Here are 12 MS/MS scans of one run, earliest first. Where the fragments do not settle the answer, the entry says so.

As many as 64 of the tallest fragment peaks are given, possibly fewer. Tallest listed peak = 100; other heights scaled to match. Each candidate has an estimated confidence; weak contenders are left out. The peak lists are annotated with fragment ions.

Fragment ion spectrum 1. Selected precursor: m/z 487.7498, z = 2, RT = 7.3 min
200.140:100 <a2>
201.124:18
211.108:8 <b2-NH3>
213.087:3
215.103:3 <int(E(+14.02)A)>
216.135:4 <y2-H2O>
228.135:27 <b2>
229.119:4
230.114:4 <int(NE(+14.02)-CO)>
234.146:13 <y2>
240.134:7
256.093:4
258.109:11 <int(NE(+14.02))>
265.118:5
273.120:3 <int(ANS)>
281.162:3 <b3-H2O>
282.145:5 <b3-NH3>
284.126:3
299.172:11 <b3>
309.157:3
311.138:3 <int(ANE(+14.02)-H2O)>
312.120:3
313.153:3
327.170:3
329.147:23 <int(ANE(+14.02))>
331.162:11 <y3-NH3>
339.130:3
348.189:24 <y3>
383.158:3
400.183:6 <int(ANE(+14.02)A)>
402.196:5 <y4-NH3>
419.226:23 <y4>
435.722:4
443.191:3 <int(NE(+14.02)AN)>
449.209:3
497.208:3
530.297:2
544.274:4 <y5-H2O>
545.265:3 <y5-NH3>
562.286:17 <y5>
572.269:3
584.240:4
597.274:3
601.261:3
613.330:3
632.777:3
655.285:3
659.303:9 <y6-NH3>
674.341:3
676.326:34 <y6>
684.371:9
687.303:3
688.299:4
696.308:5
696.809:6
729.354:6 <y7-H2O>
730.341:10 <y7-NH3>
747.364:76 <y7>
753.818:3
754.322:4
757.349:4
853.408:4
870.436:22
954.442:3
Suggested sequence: NLANE(+14.02)ANSK (90%)
Calculated mass: 973.4829 Da | Error: +2.2 ppm | Protein: Apolipophorin isoform X1 (LOC113521068, A0A6J1X726) | Location: 306-314

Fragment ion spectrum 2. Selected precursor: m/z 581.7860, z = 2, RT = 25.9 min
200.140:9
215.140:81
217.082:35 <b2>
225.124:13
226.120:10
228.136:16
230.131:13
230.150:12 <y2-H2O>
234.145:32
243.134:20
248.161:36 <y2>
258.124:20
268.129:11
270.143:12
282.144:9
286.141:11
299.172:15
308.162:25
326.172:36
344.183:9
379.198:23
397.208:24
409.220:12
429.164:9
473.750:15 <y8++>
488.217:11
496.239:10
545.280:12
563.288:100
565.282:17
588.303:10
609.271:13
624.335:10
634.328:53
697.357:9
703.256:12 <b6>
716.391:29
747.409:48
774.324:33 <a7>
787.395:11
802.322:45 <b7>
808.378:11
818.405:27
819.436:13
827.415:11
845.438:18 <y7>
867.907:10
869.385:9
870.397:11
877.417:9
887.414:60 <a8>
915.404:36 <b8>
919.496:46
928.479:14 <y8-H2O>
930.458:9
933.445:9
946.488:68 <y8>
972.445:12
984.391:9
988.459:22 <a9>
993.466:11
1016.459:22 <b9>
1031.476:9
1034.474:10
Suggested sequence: SETEFSVITK, carrying a sodium ion in place of a proton (+21.982 Da) at an undetermined site (90%)
Protein: Apolipophorin isoform X1 (LOC113521068, A0A6J1X726) | Location: 1242-1251

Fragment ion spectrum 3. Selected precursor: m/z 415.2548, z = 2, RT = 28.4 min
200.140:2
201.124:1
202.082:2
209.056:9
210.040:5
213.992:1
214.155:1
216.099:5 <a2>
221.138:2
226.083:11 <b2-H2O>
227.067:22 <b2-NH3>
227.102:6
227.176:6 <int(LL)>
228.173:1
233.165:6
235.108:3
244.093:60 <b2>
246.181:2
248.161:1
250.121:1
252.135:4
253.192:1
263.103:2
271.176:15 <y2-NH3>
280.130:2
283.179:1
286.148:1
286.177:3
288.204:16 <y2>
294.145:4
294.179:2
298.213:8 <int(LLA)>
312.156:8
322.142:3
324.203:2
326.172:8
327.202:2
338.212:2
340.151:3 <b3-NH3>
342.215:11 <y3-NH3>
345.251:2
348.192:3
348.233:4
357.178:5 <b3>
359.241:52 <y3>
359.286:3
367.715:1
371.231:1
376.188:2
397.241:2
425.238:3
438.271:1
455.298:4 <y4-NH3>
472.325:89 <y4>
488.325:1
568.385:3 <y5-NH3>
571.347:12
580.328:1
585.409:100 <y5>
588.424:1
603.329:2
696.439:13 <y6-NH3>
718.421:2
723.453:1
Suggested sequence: DQLLALR picked at isotope +1 (98%)
Calculated mass: 827.4865 Da

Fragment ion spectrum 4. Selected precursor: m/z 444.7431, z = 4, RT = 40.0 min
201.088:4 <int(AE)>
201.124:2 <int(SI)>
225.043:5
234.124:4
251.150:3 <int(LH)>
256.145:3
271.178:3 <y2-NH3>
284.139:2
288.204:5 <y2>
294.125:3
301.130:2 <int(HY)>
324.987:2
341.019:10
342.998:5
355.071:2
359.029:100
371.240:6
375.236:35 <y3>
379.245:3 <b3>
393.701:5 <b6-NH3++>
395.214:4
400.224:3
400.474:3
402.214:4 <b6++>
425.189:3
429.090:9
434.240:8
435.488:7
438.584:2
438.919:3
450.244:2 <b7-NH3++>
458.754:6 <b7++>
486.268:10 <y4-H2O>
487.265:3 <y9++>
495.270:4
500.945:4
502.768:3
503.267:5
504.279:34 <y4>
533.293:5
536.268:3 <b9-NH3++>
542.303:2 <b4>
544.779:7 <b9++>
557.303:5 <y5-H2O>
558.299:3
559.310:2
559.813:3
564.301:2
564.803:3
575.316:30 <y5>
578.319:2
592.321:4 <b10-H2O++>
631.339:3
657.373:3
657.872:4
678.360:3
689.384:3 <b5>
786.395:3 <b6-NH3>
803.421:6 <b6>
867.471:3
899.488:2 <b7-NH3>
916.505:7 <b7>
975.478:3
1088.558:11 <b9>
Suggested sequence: KLHYFNLN(+0.98)GLAESIR (95%)
Calculated mass: 1774.9366 Da | Error: +3.8 ppm | Protein: glutathione transferase (LOC113510337, A0A6J1W9D2) | Location: 4-18

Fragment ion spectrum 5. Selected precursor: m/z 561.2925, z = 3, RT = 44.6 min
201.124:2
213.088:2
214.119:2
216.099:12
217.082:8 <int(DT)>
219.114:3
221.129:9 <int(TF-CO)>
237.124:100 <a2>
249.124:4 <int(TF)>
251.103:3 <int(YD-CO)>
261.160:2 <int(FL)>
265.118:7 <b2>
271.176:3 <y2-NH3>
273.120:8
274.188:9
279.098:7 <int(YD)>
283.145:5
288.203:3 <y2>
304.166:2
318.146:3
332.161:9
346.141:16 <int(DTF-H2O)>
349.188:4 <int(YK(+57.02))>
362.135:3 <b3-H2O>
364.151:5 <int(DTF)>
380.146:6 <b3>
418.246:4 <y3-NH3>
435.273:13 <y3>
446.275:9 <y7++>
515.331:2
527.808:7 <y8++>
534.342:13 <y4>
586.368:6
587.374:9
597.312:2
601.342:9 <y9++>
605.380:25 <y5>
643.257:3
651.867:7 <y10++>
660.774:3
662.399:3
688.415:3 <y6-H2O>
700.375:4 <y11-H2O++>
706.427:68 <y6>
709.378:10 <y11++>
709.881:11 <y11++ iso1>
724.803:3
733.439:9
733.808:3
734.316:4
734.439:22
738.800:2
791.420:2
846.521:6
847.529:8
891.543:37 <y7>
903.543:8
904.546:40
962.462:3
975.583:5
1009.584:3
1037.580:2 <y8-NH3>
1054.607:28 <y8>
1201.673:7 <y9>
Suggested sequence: TYDTFYK(+57.02)TAVFLR (90%)
Calculated mass: 1680.8512 Da | Error: +2.7 ppm

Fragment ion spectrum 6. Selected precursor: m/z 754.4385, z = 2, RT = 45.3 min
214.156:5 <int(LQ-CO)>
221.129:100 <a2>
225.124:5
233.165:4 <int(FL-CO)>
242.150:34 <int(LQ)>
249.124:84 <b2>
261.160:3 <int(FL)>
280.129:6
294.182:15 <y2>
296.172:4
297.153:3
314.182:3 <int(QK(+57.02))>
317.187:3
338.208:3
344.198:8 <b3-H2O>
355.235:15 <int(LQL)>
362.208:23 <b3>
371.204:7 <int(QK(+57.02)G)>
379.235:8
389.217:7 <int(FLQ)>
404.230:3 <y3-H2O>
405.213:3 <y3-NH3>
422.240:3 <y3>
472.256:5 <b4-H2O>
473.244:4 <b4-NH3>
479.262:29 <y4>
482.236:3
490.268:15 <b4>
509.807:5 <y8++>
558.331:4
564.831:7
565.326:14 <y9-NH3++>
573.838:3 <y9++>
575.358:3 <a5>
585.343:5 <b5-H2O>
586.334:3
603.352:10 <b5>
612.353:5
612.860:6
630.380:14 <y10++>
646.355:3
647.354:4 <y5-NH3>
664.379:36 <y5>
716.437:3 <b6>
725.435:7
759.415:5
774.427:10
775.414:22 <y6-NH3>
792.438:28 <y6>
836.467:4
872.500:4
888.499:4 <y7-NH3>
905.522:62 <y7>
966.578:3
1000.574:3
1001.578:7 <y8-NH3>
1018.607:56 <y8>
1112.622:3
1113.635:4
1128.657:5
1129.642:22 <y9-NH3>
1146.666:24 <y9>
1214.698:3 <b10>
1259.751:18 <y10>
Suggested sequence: TFLQLLQK(+57.02)GQFK (90%)
Calculated mass: 1506.8558 Da | Error: +4.4 ppm | Protein: Arylphorin (LOC113516268, Q24995) | Location: 340-351

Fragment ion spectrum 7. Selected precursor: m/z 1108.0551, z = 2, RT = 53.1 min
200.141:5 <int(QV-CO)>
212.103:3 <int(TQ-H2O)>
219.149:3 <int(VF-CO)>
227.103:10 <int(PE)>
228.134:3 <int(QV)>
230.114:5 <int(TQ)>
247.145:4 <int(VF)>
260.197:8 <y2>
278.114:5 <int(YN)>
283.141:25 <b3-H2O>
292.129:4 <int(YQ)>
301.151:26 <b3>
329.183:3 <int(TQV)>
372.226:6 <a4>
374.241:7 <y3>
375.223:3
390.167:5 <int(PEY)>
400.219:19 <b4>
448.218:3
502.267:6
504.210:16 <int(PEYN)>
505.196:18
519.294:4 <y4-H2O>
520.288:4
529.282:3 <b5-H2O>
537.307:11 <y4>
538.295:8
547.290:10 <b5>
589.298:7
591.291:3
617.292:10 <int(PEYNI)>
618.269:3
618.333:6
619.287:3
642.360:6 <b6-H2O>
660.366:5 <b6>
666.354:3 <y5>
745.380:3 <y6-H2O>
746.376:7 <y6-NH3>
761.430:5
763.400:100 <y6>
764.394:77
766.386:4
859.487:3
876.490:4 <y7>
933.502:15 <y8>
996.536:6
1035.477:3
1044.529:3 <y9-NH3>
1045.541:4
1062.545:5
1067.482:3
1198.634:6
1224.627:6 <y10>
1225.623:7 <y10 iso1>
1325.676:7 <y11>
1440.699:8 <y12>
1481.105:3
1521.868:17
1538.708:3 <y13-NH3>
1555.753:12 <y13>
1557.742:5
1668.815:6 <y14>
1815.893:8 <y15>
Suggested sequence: ATQVFLDN(+0.98)TYQGIPEYNIK (80%) / ATQVFLDNTYQ(+0.98)GIPEYNIK (15%)
The fragments leave the site open.

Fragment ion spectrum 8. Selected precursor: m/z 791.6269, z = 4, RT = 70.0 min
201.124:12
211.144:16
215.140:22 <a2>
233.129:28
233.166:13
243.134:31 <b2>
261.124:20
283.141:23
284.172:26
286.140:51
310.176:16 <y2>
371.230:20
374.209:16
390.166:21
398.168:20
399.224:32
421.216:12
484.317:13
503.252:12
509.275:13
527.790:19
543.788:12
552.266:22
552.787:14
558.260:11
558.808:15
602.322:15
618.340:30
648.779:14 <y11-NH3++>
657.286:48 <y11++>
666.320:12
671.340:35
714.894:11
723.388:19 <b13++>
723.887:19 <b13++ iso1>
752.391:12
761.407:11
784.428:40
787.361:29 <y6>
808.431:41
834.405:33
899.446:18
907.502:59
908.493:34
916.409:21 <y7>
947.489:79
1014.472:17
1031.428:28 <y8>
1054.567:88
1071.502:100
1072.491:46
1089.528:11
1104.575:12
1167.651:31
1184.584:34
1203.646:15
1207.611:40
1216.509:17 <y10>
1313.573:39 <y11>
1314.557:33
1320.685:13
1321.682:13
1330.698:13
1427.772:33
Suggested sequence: LESPLELAEHINVIC(+57.02)MPGQDESFDQYK picked at isotope +1 (85%) / another sequence or form (15%)
Calculated mass: 3161.4686 Da | Protein: Phenoloxidase-activating factor 2-like (LOC113517143, A0A6J1WQ96) | Location: 241-267

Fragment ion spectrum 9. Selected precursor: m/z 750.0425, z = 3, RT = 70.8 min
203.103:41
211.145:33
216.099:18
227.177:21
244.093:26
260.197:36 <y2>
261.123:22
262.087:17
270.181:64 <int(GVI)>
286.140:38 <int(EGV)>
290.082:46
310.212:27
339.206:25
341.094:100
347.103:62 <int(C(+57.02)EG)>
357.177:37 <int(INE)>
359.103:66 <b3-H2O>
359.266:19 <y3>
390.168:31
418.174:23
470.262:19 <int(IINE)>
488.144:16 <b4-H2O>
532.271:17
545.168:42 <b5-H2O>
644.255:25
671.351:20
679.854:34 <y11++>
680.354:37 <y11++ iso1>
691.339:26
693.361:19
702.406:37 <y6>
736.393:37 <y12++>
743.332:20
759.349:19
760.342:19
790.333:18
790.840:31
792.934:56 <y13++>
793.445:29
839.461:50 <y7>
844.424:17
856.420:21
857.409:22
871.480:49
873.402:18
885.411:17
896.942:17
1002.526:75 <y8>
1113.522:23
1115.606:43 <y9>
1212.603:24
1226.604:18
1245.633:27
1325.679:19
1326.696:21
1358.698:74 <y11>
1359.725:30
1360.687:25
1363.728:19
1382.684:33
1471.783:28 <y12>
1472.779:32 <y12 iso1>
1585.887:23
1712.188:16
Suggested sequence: ESC(+57.02)EGVIINEIYHDVEVLK picked at isotope +2 (99%)
Calculated mass: 2245.0936 Da | Protein: Ommochrome-binding protein-like (LOC113509351, A0A6J1W702) | Location: 38-56

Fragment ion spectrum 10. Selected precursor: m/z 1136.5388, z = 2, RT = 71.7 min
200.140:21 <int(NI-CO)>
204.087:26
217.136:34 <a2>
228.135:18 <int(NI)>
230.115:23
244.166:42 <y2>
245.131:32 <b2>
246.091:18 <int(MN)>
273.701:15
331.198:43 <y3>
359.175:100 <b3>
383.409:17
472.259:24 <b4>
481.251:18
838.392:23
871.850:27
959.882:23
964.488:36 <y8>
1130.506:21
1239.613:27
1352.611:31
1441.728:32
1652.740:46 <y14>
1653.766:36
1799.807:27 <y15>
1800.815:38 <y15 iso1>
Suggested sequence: LMNIFGNEDC(+57.02)LC(+57.02)LNVFSPK picked at isotope +1 (90%)
Calculated mass: 2270.0534 Da | Protein: Carboxylesterase 5A isoform X1 (LOC113518862, A0A6J1WV80) | Location: 104-122

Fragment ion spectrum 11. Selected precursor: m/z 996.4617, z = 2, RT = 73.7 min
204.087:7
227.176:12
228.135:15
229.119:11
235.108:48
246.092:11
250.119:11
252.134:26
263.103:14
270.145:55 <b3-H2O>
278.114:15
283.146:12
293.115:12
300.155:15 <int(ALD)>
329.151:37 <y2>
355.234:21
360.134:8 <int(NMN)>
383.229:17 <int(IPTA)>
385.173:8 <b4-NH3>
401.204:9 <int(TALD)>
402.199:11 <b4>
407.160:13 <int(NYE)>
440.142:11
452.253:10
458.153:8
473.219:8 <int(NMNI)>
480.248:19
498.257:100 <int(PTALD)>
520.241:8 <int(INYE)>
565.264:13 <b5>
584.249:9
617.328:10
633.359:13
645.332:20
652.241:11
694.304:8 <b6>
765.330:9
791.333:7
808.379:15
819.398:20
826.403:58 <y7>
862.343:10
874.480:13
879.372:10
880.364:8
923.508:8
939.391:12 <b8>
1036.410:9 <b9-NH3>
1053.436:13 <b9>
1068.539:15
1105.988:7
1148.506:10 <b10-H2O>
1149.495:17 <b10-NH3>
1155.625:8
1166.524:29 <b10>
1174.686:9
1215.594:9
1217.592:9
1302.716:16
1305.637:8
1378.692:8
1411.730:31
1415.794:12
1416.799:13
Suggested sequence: SSINYENMNIPTALDFY (90%)
Calculated mass: 1990.8982 Da | Error: +5.3 ppm | Protein: Arylphorin (LOC113516268, Q24995) | Location: 405-421

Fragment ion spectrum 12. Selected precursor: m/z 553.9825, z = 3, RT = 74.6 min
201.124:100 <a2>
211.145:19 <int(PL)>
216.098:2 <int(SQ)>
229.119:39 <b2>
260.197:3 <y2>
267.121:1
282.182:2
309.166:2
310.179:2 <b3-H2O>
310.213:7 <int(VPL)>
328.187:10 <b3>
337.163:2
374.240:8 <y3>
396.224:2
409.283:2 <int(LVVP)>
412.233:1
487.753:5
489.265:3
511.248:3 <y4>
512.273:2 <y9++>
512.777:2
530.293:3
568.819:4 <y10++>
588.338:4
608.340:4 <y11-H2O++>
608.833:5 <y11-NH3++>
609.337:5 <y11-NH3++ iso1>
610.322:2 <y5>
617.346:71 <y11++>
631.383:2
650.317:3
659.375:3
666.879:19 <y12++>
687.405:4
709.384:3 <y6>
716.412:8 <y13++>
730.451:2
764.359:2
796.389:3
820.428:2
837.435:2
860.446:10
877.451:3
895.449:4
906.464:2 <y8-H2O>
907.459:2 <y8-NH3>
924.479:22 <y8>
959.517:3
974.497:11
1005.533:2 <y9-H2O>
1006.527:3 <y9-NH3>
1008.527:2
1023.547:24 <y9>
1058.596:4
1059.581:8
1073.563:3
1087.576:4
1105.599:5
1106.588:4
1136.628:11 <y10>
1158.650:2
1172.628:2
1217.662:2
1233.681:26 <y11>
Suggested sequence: DLVVPLVSQVVDNLK and a sodium ion in place of a proton (+21.982 Da), position not fixed by the fragments (90%)
Protein: Apolipophorin isoform X1 (LOC113521068, A0A6J1X726) | Location: 3032-3046

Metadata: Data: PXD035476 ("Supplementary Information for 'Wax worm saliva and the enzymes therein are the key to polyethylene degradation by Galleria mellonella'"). Sample: Galleria mellonella. The study asks whether wax worm (Galleria mellonella larva) saliva and its enzymes oxidize and depolymerize polyethylene. Saliva proteins were profiled by shotgun proteomics, and fractions from size exclusion and ion exchange chromatography were analysed to narrow down candidate oxidases. Sample details: material: saliva; time: larva; medium: beeswax. The digesting enzyme was trypsin. The spectra were recorded on Q Exactive HF.